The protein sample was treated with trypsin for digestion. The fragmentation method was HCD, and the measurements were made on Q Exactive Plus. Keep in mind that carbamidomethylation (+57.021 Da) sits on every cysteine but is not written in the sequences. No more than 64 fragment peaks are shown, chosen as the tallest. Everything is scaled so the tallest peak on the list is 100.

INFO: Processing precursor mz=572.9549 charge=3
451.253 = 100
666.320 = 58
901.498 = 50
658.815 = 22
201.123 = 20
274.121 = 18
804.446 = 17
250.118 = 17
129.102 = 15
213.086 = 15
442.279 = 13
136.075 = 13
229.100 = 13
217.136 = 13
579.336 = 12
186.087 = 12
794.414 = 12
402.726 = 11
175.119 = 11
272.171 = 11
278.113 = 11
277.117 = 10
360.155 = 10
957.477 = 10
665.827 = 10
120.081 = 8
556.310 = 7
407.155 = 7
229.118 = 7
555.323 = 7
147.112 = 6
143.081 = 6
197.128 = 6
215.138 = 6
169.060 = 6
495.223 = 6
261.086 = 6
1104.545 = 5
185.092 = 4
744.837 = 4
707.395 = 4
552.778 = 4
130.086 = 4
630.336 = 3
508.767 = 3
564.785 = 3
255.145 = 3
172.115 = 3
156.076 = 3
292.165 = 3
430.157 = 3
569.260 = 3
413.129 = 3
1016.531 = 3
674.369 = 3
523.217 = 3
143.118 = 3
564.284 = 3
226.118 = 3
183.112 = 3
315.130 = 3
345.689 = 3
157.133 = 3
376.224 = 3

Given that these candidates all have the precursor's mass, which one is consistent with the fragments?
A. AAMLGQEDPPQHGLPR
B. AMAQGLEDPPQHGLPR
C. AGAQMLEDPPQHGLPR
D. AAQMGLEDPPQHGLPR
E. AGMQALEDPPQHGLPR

Candidate A: AAMLGQEDPPQHGLPR. How many b and y ions match? 14 for A, 12 for B, 11 for C, 12 for D and 11 for E.

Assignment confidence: almost certain
Ion assignments: y1 (175.119) | y2 (272.171) | y4 (442.279) | y5 (579.336) | y6 (707.395) | y7 (804.446) | y7++ (402.726) | y8 (901.498) | y8++ (451.253) | y9 (1016.531) | y9++ (508.767) | y12++ (665.827) | b2 (143.081) | b3 (274.121) | y2-NH3 (255.145) | y6-NH3++ (345.689) | y10-H2O++ (564.284) | int(DP-CO) (185.092) | int(GQ) (186.087) | int(DP) (213.086) | int(PQ) (226.118) | int(GQE) (315.130) | int(GQED) (430.157) | int(PPQHGL) (630.336) | y10-H2O++ M+1 (564.785)
Probable co-eluting peptide: VEGDPDFYKPGSSYR (3+, m/z 572.93): b2 (229.118) | y6 (666.320) | y7 (794.414) | y8 (957.477) | y9 (1104.545)